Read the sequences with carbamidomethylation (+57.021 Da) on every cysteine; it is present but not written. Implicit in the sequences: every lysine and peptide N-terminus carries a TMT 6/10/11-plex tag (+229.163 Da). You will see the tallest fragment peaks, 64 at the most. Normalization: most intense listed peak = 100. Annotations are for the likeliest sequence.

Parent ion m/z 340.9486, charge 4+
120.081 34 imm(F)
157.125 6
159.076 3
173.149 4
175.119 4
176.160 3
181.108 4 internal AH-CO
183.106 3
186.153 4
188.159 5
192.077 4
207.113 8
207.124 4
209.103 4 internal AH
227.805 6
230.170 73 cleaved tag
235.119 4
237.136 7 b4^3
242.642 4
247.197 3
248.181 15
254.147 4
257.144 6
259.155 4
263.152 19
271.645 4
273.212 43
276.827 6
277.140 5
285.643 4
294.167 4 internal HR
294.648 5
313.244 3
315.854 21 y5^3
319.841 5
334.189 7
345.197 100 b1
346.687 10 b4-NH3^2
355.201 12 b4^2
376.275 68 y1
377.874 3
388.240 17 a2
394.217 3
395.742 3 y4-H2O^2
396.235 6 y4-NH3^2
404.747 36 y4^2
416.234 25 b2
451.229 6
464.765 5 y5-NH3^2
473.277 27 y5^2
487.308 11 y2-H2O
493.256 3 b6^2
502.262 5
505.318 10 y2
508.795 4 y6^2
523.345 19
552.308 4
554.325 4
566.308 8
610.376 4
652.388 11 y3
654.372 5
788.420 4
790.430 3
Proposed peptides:
- DAHRFEK - 0.99
Modified residues: only the fixed ones
Molecular formula: C55[13C]8H99N15[15N]2O16
Calculated mass: 1359.7665 Da
Bonds covered: 6 of 6
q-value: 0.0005
From protein: Ras-related GTP-binding protein B (RRAGB, Q5VZM2)
Location: 285-291
Organism: Homo sapiens
Precursor neutral mass: 1359.765 Da
Residues the ladder does not order: none

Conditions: The sample derives from Homo sapiens. The sample: material: lung tissue; clinical group: never-smoker lung adenocarcinoma without EGFR or ALK alteration; extract: tryptic peptides, high-pH reversed-phase fraction, global proteome; fraction: 13. Digestion of the proteins employed trypsin. Fragment spectra were generated by HCD and measured on Q Exactive.